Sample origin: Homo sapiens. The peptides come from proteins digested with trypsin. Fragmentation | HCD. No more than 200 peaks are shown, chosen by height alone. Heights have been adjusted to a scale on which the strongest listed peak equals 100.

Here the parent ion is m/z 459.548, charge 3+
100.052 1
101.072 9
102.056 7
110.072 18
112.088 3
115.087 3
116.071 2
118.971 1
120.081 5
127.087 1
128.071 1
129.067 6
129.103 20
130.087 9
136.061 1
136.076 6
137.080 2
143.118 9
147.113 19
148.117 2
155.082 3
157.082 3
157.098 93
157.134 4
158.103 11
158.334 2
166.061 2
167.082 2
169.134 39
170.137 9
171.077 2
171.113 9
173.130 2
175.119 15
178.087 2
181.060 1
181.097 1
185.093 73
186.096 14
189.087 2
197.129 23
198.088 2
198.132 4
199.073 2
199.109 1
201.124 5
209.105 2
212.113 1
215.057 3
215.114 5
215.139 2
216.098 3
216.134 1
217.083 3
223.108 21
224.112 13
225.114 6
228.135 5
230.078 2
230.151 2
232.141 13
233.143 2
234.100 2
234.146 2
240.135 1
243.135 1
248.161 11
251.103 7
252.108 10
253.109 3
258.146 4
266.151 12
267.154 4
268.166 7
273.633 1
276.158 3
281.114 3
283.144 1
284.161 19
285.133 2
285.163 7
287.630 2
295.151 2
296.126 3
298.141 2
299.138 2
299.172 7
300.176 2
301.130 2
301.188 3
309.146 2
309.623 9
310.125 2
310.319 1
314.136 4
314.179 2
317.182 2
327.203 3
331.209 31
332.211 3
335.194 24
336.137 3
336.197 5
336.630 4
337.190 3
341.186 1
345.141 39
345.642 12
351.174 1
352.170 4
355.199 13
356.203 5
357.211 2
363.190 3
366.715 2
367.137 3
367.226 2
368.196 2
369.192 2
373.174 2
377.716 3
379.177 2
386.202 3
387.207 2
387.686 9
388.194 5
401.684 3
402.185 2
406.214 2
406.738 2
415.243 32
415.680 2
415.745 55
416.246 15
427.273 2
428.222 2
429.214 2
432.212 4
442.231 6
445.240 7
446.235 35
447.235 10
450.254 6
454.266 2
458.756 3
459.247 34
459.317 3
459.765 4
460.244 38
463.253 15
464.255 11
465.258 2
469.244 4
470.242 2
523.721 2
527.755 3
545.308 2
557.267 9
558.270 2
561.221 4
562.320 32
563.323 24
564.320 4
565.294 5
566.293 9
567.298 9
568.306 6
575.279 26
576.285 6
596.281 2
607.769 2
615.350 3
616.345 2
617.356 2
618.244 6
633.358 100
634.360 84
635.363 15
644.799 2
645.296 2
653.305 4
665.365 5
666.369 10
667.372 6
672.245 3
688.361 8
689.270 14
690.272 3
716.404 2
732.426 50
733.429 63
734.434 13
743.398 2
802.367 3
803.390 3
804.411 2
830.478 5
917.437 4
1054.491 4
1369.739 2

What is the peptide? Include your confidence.
AGGHHNDLEDVGR [99%]

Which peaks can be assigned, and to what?
175.119 = y1 | 232.141 = y2 | 331.209 = y3 | 446.235 = y4 | 575.279 = y5 | 688.361 = y6 | 803.390 = y7 | 917.437 = y8 | 1054.491 = y9 | 527.755 = y9++ | 596.281 = y10++ | 653.305 = y12++ | 129.067 = b2 | 287.630 = b6++ | 689.270 = b7 | 345.141 = b7++ | 802.367 = b8 | 401.684 = b8++ | 523.721 = b10++ | 215.114 = y2-NH3 | 314.179 = y3-NH3 | 428.222 = y4-H2O | 429.214 = y4-NH3 | 557.267 = y5-H2O | 672.245 = b7-NH3 | 336.137 = b7-H2O++ | 336.630 = b7-NH3++ | 101.072 = a2 | 252.108 = int GGH | 367.137 = int HND | 102.056 = immonium E | 110.072 = immonium H | 112.088 = immonium R-NH3 | 233.143 = y2 M+1 | 253.109 = int GGH M+1 | 332.211 = y3 M+1 | 345.642 = b7++ M+1 | 402.185 = b8++ M+1 | 447.235 = y4 M+1 | 558.270 = y5-H2O M+1 | 576.285 = y5 M+1 | 690.272 = b7 M+1
Another precursor seems to contribute: SPVAVQSTK (2+), giving 147.113 = y1 | 185.093 = b2 | 248.161 = y2 | 284.161 = b3 | 335.194 = y3 | 355.199 = b4 | 454.266 = b5 | 463.253 = y4 | 562.320 = y5 | 633.358 = y6 | 732.426 = y7